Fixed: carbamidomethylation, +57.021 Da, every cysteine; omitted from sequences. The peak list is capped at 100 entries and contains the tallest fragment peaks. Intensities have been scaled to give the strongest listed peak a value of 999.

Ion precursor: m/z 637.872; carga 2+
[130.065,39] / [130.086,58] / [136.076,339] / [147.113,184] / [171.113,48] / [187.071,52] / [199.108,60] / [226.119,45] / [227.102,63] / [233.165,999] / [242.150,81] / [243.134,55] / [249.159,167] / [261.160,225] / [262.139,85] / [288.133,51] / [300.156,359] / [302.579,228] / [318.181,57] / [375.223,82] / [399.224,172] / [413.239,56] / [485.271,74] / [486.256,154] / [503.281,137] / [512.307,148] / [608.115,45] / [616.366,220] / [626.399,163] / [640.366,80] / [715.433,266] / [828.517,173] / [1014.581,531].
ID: FLGEIVLQLDK, probability 0.99
Mods: none | Calculated mass: 1273.7282 Da | Bond coverage: 9 of 10 | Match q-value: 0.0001 | From protein: Aminopeptidase N (KK1_011902, A0A151TF15) | Species: Cajanus cajan | Order taken from the database: F1-L2
Fragment assignments: a2 at 233.165; y9 at 1014.581; internal-LGE at 300.156; y6 at 715.433; b2 at 261.160; y5 at 616.366; y1 at 147.113; y7 at 828.517; internal-GEIV at 399.224; y4-NH3 at 486.256; y4 at 503.281; y2 at 262.139; y3 at 375.223; internal-LQ at 242.150; y4-H2O at 485.271; y1-NH3 at 130.086; b3 at 318.181; internal-LGEI at 413.239; internal-EI at 243.134; internal-GE at 187.071; internal-LG at 171.113

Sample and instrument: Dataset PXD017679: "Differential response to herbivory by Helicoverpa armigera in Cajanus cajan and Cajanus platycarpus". Taxon: Cajanus cajan. The digestion used trypsin. MS instrument: Q Exactive HF.